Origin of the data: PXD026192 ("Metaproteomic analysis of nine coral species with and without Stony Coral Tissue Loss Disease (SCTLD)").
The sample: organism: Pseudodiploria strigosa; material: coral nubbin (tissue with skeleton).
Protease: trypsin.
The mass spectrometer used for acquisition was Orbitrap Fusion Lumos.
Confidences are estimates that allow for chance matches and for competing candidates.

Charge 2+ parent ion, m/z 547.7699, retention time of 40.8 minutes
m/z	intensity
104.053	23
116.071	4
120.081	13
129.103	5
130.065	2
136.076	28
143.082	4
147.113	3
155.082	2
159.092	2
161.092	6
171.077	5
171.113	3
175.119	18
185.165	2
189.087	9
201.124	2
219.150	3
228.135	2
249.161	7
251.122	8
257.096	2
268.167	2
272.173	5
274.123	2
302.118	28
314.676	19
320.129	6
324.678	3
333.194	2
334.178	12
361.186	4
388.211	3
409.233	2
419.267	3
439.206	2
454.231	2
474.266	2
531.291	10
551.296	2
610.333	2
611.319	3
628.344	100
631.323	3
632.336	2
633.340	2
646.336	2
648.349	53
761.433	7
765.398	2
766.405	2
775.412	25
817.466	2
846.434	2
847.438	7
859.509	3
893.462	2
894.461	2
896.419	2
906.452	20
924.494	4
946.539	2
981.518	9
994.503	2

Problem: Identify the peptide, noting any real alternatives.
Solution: STMFPGIADR
Probability correct: 99%
Alternative assignments: none

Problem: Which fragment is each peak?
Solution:
m/z 175.119: y1
m/z 361.186: y3
m/z 474.266: y4
m/z 531.291: y5
m/z 628.344: y6
m/z 314.676: y6²⁺
m/z 775.412: y7
m/z 388.211: y7²⁺
m/z 906.452: y8
m/z 189.087: b2
m/z 320.129: b3
m/z 610.333: y6-H2O
m/z 611.319: y6-NH3
m/z 171.077: b2-H2O
m/z 302.118: b3-H2O
m/z 161.092: a2
m/z 155.082: internal-PG
m/z 171.113: internal-GI
m/z 268.167: internal-PGI
m/z 454.231: internal-PGIAD
m/z 104.053: imm M
m/z 120.081: imm F

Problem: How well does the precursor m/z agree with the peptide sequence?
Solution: By calculation the m/z is 547.7686, which means an error of +2.4 ppm.

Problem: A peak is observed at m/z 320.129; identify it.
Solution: m/z 320.129, ion b3, the first 3 residues (STM), charge 1+.

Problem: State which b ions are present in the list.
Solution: b2 and b3.

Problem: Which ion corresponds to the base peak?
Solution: The ion y6 accounts for m/z 628.344: the last 6 residues (PGIADR), charge 1+.